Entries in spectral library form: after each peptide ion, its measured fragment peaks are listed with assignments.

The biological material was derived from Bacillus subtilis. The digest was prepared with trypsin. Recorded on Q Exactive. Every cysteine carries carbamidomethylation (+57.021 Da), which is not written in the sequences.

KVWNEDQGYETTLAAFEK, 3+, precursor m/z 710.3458
> (101.0707,903) <imm. Q>
> (102.0551,1979) <imm. E>
> (120.0812,867) <imm. F>
> (129.1022,4067) <y1-H2O>
> (130.0648,1567)
> (130.0860,916) <y1-NH3>
> (136.0752,9999) <imm. Y>
> (147.1131,1931) <y1>
> (159.0915,2071) <imm. W>
> (159.1122,476)
> (161.0914,717)
> (185.0919,352)
> (187.1075,1117)
> (189.0871,997)
> (193.0960,1149)
> (226.0814,720) <internal-NE-H2O>
> (228.0962,1561)
> (228.1724,359) <b2>
> (244.0939,854) <internal-NE>
> (246.1066,1715)
> (276.1570,823) <y2>
> (283.1068,346)
> (301.1157,1322) <internal-DQG>
> (331.1956,1080)
> (414.2480,801) <b3>
> (423.2227,1582) <y3>
> (430.1595,405) <internal-EDQG>
> (479.2279,396) <b8++>
> (494.2616,1893) <y4>
> (503.3159,371)
> (561.2673,505)
> (565.2996,2981) <y5>
> (566.2955,942)
> (621.9337,373)
> (657.3326,449) <b5>
> (664.3422,399)
> (678.3862,2824) <y6>
> (684.9843,345)
> (746.4480,477)
> (772.3481,351) <b6>
> (779.4358,2086) <y7>
> (788.4145,390)
> (859.5185,809)
> (878.4169,2052)
> (879.4344,852)
> (880.4827,3474) <y8>
> (881.4665,997)
> (887.5123,5561)
> (900.4094,861) <b7>
> (940.3928,771)
> (957.4525,2617) <b8>
> (958.4345,1492)
> (972.5714,925)
> (973.0607,1034)
> (988.5609,433)
> (991.5189,1777) <y9-H2O>
> (1009.5334,2474) <y9>
> (1117.6317,355)
> (1120.5481,1448)
> (1177.5675,393)
> (1232.6289,1210)
> (1249.5496,468) <b10>
> (1319.6567,469)
> (1386.7273,428)
Conf.: 0.99

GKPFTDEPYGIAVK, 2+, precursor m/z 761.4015
> (115.0861,663)
> (120.0809,594) <imm. F>
> (129.1020,9999) <y1-H2O>
> (130.0857,1542) <y1-NH3>
> (136.0748,1330) <imm. Y>
> (141.1019,1369)
> (147.1129,3625) <y1>
> (157.1333,527) <internal-IA-CO>
> (169.0965,714) <b2-NH3>
> (173.1282,484)
> (175.1180,471)
> (185.1272,528) <internal-IA>
> (186.1229,4162) <b2>
> (201.1233,456)
> (210.0257,387)
> (214.1179,509)
> (217.1334,5639) <internal-PF-CO>
> (226.1162,626)
> (227.1746,523)
> (234.1452,474)
> (245.1270,3852) <internal-PF>
> (246.1793,1629) <y2>
> (254.1499,533)
> (317.2171,2038) <y3>
> (328.1626,428) <internal-PFT-H2O>
> (346.1720,1230) <internal-PFT>
> (461.2023,1915) <internal-PFTD>
> (487.3186,438) <y5>
> (514.2654,532) <b5-NH3>
> (531.2925,452) <b5>
> (590.2415,1521) <internal-PFTDE>
> (608.7855,427)
> (634.5983,496)
> (654.4310,513)
> (659.8354,2971) <y12-H2O++>
> (660.3466,1462)
> (668.8478,9623) <y12++>
> (669.3392,6972)
> (675.5912,508)
> (685.3737,439)
> (690.0267,533)
> (694.8836,604)
> (710.9332,1203)
> (735.3892,676)
> (747.4362,4462) <y7>
> (752.3813,408) <prec-H2O++>
> (837.3427,422)
> (876.4710,2015) <y8>
> (908.3787,396)
> (921.4775,572)
> (971.4764,604)
> (987.4977,494)
> (991.4941,2998) <y9>
> (1020.4742,547)
> (1089.4989,402)
> (1091.4801,489)
> (1092.5563,6874) <y10>
> (1093.5341,3159)
> (1107.5260,457)
> (1205.5359,447)
> (1239.6124,2517) <y11>
> (1276.5825,614)
> (1336.6477,4069)
> (1337.6808,2925)
Conf.: 0.99

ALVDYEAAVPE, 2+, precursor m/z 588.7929
> (120.0810,234)
> (129.1022,300)
> (130.0857,132)
> (136.0748,516) <imm. Y>
> (143.1171,801) <internal-AV-CO>
> (147.1129,165)
> (148.0602,189) <y1>
> (157.1335,744) <a2>
> (171.1125,581) <internal-AV>
> (175.1181,191)
> (185.1275,837) <b2>
> (218.1507,136)
> (227.1033,181) <y2-H2O>
> (239.1732,142)
> (242.1479,135) <internal-AAV>
> (242.1837,151)
> (245.1130,9999) <y2>
> (284.1938,199) <b3>
> (293.1101,136)
> (344.1770,169) <y3>
> (362.2019,180)
> (364.1518,207) <internal-YEA>
> (399.2252,159) <b4>
> (408.1414,200) <internal-DYE>
> (435.1869,148) <internal-YEAA>
> (479.1758,452) <internal-DYEA>
> (550.2047,642)
> (578.2404,151)
> (621.2508,360)
> (649.2834,558)
> (663.3025,225)
> (691.3357,156) <b6>
> (717.3418,148)
> (720.3241,575)
> (734.3325,317)
> (762.3676,399) <b7>
> (833.4049,280) <b8>
> (890.4445,152)
> (891.4286,453)
> (1004.5229,196)
Conf.: 0.99